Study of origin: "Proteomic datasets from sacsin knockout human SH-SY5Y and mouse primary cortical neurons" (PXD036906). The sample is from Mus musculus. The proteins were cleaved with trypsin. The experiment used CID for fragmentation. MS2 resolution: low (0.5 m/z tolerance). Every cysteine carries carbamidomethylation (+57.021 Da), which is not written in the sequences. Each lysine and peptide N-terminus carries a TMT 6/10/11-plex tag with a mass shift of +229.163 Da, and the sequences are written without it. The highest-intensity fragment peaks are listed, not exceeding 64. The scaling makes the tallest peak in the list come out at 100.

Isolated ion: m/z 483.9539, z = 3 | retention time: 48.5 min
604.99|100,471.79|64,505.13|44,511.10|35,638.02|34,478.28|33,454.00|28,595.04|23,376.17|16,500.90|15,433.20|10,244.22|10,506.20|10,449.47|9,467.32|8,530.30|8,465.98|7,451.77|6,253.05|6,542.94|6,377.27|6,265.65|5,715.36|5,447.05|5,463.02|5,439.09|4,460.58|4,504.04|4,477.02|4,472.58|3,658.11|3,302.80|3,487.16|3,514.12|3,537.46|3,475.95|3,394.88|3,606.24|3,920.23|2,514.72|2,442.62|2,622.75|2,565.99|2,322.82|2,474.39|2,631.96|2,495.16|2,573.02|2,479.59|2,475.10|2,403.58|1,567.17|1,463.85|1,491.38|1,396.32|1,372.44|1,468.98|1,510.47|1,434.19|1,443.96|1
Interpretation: SLQFTNPGK
Chance of being right: 0.90
Modified residues: only the fixed ones
Chemical formula: C60[13C]8H110N14[15N]2O18
Calculated mass: 1448.8393 Da
Protein's organism: Mus musculus
Measured neutral mass: 1448.840 Da
Order not shown by the fragments: S1-L2, Q3-T5, N6-P7
Peaks accounted for:
m/z 322.82: y4++
m/z 376.17: y1+
m/z 377.27: y1+ iso1
m/z 433.20: y2+
m/z 434.19: y2+ iso1
m/z 478.28: prec-H2O+++
m/z 511.10: y7++